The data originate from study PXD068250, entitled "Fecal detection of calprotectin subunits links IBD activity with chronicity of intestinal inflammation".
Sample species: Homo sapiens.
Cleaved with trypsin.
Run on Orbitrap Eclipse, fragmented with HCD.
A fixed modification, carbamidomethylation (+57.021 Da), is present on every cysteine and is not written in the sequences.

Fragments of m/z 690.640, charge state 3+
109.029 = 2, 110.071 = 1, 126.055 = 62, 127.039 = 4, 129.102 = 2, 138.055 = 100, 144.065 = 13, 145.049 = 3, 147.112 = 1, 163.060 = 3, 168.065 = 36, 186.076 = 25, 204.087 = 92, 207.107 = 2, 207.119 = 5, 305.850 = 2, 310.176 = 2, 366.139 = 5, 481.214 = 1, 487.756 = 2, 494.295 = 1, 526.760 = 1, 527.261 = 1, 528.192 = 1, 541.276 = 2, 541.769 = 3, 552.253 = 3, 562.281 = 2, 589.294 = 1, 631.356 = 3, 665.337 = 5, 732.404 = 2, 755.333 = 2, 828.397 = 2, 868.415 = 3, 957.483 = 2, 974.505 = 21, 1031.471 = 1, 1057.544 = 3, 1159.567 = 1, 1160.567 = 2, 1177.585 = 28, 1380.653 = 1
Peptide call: N(+1095.40)QTHAIYK
Chance of being right: 90%
Modified residues: an N-glycan of composition HexNAc3Hex3 on N1
Backbone bonds with an ion: 6 of 7
Source protein: Pancreatic secretory granule membrane major glycoprotein GP2 (GP2, P55259)
Protein positions: 291-298
Taxon: Homo sapiens
Labelled peaks: immonium H at 110.071; y1-H2O at 129.102; HexNAc fragment oxonium at 138.055; HexNAc fragment oxonium at 144.065; y1 at 147.112; HexNAc-2H2O oxonium at 168.065; HexNAc-H2O oxonium at 186.076; HexNAc oxonium at 204.087; y2 at 310.176; HexHexNAc oxonium at 366.139; b4 at 481.214; Y0²⁺ at 487.756; y4 at 494.295; Hex2HexNAc oxonium at 528.192; b5 at 552.253; Y1²⁺ at 589.294; y5 at 631.356; b6 at 665.337; y6 at 732.404; b7 at 828.397; Y0 at 974.505; Y1 at 1177.585; Y2 at 1380.653